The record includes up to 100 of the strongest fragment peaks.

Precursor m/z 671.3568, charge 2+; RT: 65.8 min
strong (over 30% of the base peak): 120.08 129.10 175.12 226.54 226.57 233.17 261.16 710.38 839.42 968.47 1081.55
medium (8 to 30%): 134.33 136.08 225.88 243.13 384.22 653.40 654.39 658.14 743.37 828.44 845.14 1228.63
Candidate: IFLEEGTTLYR
Estimated confidence: near certain, 99%
Close rivals: n/a
Modified residues: none
Formula: C62H96N14O19
Error: +1.1 ppm
Matched intensity: 68%
Bonds covered: 6 of 10
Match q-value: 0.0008
Precursor neutral mass: 1340.699 Da
Peak assignments: 175.12 [y1] | 710.38 [y6] | 839.42 [y7] | 968.47 [y8] | 1081.55 [y9] | 1228.63 [y10] | 261.16 [b2] | 233.17 [a2] | 243.13 [int LE] | 120.08 [immonium F] | 136.08 [immonium Y]

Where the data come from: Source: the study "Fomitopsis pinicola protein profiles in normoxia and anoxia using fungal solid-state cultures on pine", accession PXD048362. The sample comes from Fomitopsis pinicola. enzyme=trypsin. Acquired on Orbitrap Exploris 480.